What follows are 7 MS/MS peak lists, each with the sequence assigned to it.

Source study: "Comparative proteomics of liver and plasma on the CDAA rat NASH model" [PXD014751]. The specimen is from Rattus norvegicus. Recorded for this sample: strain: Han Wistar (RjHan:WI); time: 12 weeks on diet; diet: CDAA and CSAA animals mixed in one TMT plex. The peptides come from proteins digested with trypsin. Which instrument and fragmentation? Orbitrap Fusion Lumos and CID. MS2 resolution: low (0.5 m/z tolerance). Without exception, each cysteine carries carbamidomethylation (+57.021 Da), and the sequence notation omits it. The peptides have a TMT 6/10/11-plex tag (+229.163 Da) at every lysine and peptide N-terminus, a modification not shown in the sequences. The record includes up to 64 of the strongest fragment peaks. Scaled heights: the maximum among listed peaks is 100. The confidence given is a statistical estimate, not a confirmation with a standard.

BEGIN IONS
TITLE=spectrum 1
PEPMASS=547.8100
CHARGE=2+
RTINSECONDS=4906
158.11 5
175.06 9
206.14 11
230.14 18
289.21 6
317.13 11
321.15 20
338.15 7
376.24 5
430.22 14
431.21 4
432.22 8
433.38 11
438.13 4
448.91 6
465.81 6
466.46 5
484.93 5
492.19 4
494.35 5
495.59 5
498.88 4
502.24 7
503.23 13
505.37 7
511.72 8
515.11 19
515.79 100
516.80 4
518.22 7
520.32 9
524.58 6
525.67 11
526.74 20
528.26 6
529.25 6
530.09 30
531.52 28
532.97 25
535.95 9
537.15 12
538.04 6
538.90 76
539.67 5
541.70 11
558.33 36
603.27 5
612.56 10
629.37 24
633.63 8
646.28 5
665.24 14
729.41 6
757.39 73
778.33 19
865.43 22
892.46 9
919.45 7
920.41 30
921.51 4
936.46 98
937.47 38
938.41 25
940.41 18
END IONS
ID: SLQAQYR
Probability: 0.99
Identified fragments: 158.11 (y1-NH3); 175.06 (y1); 289.21 (a1); 317.13 (b1); 321.15 (y2-NH3); 338.15 (y2); 430.22 (b2); 431.21 (b2 13C); 537.15 (y4); 538.04 (y4 13C); 538.90 (precursor-H2O++); 558.33 (b3); 629.37 (b4); 665.24 (y5); 729.41 (a5); 757.39 (b5); 778.33 (y6); 892.46 (a6); 920.41 (b6); 921.51 (b6 13C)

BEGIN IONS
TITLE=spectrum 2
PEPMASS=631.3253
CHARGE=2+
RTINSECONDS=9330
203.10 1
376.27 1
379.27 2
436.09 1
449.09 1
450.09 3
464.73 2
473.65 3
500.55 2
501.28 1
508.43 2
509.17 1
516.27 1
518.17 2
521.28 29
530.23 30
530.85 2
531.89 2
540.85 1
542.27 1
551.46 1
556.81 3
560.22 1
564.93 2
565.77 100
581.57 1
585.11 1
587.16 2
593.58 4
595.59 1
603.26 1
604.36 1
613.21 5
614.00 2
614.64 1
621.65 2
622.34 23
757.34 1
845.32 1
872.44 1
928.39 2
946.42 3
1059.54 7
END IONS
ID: AEDNADTLAL
Probability: 0.90
Identified fragments: 622.34 (precursor-H2O++); 946.42 (b7); 1059.54 (b8)

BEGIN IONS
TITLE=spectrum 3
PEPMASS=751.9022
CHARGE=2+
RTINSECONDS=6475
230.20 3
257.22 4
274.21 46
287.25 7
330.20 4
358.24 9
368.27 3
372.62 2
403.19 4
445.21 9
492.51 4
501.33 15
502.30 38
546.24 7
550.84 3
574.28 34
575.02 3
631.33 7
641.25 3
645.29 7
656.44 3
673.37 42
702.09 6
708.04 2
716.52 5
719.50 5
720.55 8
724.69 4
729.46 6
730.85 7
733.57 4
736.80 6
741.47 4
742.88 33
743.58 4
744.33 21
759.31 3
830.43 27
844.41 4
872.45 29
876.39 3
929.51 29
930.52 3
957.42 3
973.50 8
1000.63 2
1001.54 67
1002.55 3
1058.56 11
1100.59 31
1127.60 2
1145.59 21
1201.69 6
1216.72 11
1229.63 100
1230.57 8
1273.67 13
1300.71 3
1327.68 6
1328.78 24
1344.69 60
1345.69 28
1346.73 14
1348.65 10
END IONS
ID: GASEVAQEVEVR
Probability: 0.99
Identified fragments: 257.22 (y2-NH3); 274.21 (y2); 287.25 (b1); 330.20 (a2); 358.24 (b2); 403.19 (y3); 445.21 (b3); 502.30 (y4); 546.24 (a4); 574.28 (b4); 631.33 (y5); 645.29 (a5); 673.37 (b5); 716.52 (a6); 741.47 (y6-H2O); 742.88 (precursor-H2O++); 744.33 (b6); 759.31 (y6); 830.43 (y7); 872.45 (b7); 929.51 (y8); 930.52 (y8 13C); 973.50 (a8); 1001.54 (b8); 1002.55 (b8 13C); 1058.56 (y9); 1100.59 (b9); 1127.60 (y10-H2O); 1145.59 (y10); 1201.69 (a10); 1216.72 (y11); 1229.63 (b10); 1230.57 (b10 13C); 1300.71 (a11); 1328.78 (b11)

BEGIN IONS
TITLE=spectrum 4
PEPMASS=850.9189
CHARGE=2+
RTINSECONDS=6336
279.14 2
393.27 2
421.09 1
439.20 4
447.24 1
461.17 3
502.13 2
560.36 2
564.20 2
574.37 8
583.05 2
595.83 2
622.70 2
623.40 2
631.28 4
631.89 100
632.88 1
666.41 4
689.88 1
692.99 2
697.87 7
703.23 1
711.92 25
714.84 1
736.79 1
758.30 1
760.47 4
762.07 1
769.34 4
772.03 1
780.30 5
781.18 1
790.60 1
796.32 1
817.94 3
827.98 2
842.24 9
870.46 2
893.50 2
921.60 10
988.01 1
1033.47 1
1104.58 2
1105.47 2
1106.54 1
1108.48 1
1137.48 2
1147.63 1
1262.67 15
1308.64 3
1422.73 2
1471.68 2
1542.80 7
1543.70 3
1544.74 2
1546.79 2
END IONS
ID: YGNKPEDCPY
Probability: 0.99
Identified fragments: 279.14 (y2); 439.20 (y3); 564.20 (b3); 574.37 (b6++); 631.89 (b7++); 711.92 (b8++); 760.47 (b9++); 780.30 (y6); 781.18 (y6 13C); 842.24 (precursor-H2O++); 921.60 (b4); 1147.63 (b6); 1262.67 (b7); 1308.64 (y9); 1422.73 (b8)

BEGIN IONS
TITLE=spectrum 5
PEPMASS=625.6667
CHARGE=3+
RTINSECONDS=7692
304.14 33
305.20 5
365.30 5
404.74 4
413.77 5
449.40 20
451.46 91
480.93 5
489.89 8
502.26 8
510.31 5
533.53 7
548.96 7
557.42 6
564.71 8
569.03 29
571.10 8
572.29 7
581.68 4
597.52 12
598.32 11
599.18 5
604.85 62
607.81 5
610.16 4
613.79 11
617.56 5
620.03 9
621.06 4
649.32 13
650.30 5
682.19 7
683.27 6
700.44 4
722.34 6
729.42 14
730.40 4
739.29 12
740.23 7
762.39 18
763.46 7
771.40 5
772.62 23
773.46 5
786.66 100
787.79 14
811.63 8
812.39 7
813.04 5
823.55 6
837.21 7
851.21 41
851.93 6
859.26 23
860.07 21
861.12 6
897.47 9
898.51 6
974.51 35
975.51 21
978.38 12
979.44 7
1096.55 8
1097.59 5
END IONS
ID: ASNFLPDIAQREER
Probability: 0.99
Identified fragments: 304.14 (y2); 451.46 (y7++); 502.26 (b3); 557.42 (y9++); 604.85 (y10-H2O++); 613.79 (y10++); 620.03 (precursor-H2O+++); 649.32 (b4); 650.30 (b4 13C); 762.39 (b5); 763.46 (b5 13C); 786.66 (b12++); 851.21 (b13++); 974.51 (b7); 975.51 (b7 13C); 1096.55 (y9-NH3); 1097.59 (y9-NH3 13C)

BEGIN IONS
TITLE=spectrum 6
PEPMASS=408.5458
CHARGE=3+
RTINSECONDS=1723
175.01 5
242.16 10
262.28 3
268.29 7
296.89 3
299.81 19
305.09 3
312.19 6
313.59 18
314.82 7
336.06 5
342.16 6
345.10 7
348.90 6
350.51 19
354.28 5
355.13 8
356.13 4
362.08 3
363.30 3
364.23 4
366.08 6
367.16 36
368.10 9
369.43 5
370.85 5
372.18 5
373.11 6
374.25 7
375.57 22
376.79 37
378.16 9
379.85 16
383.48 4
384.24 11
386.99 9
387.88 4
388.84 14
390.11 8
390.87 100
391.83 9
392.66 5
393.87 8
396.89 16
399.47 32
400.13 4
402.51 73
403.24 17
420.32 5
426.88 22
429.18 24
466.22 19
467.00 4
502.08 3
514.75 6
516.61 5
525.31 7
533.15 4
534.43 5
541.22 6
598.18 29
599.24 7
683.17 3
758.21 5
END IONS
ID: HVCGQTHR
Probability: 0.98
Identified fragments: 175.01 (y1); 299.81 (y5++); 312.19 (y2); 313.59 (b3++); 350.51 (b7+++); 367.16 (b1); 368.10 (b1 13C); 379.85 (y6++); 402.51 (precursor-H2O+++); 429.18 (y7++); 466.22 (b2); 541.22 (y4); 598.18 (y5 or a3); 683.17 (b4); 758.21 (y6)

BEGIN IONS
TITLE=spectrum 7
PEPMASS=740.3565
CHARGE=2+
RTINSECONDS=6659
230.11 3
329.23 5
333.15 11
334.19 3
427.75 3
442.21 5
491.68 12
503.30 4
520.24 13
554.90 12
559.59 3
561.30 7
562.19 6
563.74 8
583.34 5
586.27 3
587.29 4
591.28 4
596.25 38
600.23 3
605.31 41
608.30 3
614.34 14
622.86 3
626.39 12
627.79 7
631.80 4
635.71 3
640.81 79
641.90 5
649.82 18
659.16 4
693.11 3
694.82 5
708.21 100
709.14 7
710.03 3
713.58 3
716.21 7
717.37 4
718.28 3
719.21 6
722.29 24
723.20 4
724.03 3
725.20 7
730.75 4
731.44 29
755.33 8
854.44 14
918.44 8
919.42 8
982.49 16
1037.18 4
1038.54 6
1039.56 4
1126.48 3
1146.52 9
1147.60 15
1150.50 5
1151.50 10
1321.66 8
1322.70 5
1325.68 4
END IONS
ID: SWHDVQGSTAY
Probability: 0.99
Identified fragments: 491.68 (b6++); 503.30 (b2); 520.24 (b7++); 554.90 (b8-H2O++); 563.74 (b8++); 605.31 (b9-H2O++); 608.30 (y6-H2O); 614.34 (b9++); 626.39 (y6); 640.81 (b10-H2O++); 649.82 (b10++); 731.44 (precursor-H2O++); 755.33 (b4); 854.44 (b5); 982.49 (b6); 1039.56 (b7); 1126.48 (b8); 1146.52 (y10-NH3)